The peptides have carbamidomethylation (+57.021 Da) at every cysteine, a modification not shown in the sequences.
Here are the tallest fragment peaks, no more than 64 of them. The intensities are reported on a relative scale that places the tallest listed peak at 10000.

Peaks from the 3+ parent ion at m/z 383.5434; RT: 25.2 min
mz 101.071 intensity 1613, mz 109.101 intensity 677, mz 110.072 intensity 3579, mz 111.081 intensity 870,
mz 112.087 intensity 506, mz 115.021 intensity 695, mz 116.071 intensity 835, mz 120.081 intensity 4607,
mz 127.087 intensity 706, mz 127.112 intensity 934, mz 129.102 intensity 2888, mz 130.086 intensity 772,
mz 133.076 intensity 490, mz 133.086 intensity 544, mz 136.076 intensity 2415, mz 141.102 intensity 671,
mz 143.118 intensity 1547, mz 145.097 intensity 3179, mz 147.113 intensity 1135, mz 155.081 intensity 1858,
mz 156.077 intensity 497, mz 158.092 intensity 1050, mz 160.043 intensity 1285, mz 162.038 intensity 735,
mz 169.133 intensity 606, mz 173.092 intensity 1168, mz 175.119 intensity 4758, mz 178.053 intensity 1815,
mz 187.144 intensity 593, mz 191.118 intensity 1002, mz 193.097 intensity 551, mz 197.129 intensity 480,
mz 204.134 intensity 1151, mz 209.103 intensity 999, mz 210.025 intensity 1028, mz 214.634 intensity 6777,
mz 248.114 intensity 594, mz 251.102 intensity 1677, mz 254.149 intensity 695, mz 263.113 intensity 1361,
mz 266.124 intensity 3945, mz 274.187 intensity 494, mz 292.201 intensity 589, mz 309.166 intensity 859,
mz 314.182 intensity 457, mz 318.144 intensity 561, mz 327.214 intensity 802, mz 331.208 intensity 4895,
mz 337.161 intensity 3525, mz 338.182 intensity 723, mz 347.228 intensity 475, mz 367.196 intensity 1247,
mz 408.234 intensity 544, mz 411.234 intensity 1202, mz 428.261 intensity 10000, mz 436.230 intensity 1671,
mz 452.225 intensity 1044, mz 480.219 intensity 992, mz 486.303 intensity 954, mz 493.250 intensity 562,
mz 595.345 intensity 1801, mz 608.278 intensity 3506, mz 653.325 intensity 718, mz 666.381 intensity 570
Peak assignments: y(1) +R at 175.119 | y(2) +V at 274.187 | y(3) +G at 331.208 | y(4) +P at 428.261 | y(4)^2 at 214.634 | b(3) +AGH at 266.124 | b(4) +A at 337.161 | b(5) +V at 436.230 | b(6) +G at 493.250 | b(7) +D at 608.278 | y(1)-17 at 158.092 | y(3)-17 at 314.182 | y(4)-17 at 411.234 | b(3)-18 at 248.114 | a(2) at 101.071 | a(4) at 309.166 | a(5) at 408.234 | internal-PG-28 at 127.087 | internal-PG at 155.081 | internal-HA at 209.103 | internal-PGV at 254.149 | H immonium at 110.072 | R-17 immonium at 112.087
Best match: AGHAVGDIPGVR (prob. 99%)
Formula: C49H81N17O15
Calculated mass: 1147.6098 Da
Precursor mass error: -1.2 ppm
Intensity explained: 54%
Backbone bonds with an ion: 9 of 11
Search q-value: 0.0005
Residues whose order the peaks leave open: A1-H3

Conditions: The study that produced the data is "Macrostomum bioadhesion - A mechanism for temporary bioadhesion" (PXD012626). Sample source (organism): Macrostomum lignano. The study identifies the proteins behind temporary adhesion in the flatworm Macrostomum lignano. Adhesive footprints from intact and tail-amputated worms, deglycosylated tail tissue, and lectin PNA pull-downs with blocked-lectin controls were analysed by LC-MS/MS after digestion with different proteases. The sample: strain: DV1; material: adhesive footprints. Proteolysis was carried out with trypsin. Mass spectrometer: Q Exactive. Fragmentation method: HCD.